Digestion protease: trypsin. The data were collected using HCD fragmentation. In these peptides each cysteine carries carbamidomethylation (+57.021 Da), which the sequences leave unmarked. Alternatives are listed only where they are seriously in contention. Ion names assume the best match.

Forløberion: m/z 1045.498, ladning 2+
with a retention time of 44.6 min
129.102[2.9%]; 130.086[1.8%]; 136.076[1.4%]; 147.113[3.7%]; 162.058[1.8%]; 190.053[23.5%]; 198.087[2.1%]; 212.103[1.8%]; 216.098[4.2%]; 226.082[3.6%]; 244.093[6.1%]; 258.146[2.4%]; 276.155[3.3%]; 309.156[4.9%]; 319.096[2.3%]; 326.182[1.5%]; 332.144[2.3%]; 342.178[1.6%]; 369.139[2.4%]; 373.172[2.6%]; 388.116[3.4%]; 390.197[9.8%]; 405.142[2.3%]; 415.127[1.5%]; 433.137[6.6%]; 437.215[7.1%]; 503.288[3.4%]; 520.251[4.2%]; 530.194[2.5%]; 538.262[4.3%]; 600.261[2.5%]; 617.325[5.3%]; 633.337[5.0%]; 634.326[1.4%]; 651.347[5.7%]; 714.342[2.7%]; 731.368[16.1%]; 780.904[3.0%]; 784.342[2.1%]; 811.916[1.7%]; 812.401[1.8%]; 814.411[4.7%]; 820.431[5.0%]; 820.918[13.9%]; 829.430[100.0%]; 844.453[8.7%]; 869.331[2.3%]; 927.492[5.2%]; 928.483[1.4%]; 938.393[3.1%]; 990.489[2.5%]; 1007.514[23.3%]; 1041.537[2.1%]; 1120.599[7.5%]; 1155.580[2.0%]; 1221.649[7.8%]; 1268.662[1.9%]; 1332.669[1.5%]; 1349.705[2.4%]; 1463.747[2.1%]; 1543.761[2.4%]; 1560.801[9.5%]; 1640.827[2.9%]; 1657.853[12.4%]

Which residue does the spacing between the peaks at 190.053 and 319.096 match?
The distance between the peaks is 129.043, which fits the residue mass of glutamate (E), 129.043.

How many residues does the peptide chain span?
Its length is 17 residues.

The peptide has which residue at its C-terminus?
Residue: lysine (K).

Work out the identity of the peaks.
y1 +K 147.113
y2 +E 276.155
y3 +N 390.197
y5 +NL 617.325
y6 +N 731.368
y7 +I 844.453
y8 +Y 1007.514
y9 +I 1120.599
y10 +T 1221.649
y11 +Q 1349.705
y12 +N 1463.747
y13 +P 1560.801
y13^2 780.904
y14 +P 1657.853
y14^2 829.430
b1 +[Acetyl]-M[Oxidation] 190.053
b2 +E 319.096
b3 +N 433.137
b4 +P 530.194
y1-18 129.102
y1-17 130.086
y2-18 258.146
y3-17 373.172
y6-17 714.342
y8-17 990.489
y11-17 1332.669
y13-17 1543.761
y14-17 1640.827
y14-18^2 820.431
y14-17^2 820.918
b3-64 369.139
b3-18 415.127
a1 162.058
a3 405.142
int. NP 212.103
int. EN-28 216.098
int. EN-18 226.082
int. EN 244.093
int. NPP 309.156
int. INN 342.178
int. PPNQ 437.215
int. PPNQT 538.262
int. PPNQTI 651.347
immonium Y 136.076

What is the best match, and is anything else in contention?
- [Acetyl]-M[Oxidation]ENPPNQTIYINNLNEK (high, 99%)

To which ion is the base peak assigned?
The ion y14^2 accounts for m/z 829.430: the last 14 residues (PPNQTIYINNLNEK), charge 2+.